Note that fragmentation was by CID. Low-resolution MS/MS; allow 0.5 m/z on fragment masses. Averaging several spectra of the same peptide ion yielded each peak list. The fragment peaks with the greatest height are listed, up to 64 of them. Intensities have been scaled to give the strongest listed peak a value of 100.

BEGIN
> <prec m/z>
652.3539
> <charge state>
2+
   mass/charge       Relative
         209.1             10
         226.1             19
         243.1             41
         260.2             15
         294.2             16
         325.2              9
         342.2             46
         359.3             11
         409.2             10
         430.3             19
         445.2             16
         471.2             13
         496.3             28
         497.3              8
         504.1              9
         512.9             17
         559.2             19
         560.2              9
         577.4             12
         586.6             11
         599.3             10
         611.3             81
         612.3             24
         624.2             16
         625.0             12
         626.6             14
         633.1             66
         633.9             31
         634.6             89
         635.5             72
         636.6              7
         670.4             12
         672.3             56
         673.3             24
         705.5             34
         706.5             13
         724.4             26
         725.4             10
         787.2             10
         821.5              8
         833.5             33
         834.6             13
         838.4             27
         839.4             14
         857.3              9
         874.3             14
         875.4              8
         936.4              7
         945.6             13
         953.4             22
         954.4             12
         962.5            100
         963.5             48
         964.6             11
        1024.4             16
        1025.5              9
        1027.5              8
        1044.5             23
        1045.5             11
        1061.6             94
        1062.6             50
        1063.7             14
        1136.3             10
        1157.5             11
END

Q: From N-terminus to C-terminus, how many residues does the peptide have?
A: It contains 12 residues.

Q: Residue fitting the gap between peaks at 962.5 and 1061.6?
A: The gap equals 99.1 and corresponds to valine (V), which has a residue mass of 99.1.

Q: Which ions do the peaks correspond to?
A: 260.2: y_2 +LK | 359.3: y_3 +V | 430.3: y_4 +A | 577.4: y_5 +F | 705.5: y_7 +AG | 833.5: y_8 +Q | 962.5: y_9 +E | 1061.6: y_10 +V | 243.1: b_2 +NQ | 342.2: b_3 +V | 471.2: b_4 +E | 599.3: b_5 +Q | 670.4: b_6 +A | 874.3: b_8 +GF | 1044.5: b_10 +AV | 1157.5: b_11 +L | 226.1: b_2-NH3 | 325.2: b_3-NH3 | 857.3: b_8-NH3 | 1027.5: b_10-NH3 | 706.5: y_7 M+1 | 834.6: y_8 M+1 | 875.4: b_8 M+1 | 963.5: y_9 M+1 | 1045.5: b_10 M+1 | 1062.6: y_10 M+1

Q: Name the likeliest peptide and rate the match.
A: NQVEQAGFAVLK
Confidence in the match: almost certain